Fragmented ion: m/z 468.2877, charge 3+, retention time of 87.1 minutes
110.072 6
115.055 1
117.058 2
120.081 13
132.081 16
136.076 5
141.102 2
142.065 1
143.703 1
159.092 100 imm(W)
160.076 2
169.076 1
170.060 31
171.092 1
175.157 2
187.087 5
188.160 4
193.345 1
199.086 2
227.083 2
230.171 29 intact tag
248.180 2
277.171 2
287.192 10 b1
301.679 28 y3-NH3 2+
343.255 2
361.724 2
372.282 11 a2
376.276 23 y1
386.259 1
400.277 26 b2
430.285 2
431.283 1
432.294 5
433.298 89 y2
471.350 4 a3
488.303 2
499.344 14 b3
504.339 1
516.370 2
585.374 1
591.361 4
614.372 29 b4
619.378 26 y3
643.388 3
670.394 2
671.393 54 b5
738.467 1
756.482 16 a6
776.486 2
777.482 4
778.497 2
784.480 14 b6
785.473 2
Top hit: (tmt)-GLVN(deam)GLWGK(tmt)
Probability: 0.99
Could also be: n/a
Modified residues: a TMT 6/10/11-plex tag on the N-terminus, deamidation on N4 and a TMT 6/10/11-plex tag on K9; Formula: C60[13C]8H109N13[15N]2O16; Theoretical neutral mass: 1401.8386 Da; Error: +1.9 ppm; Bonds covered: 8 of 8; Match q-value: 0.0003

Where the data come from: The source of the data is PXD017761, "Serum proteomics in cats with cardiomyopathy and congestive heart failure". Source species: Felis catus. Recorded for this sample: material: serum. Protein digestion was performed with trypsin. Instrument | Q Exactive.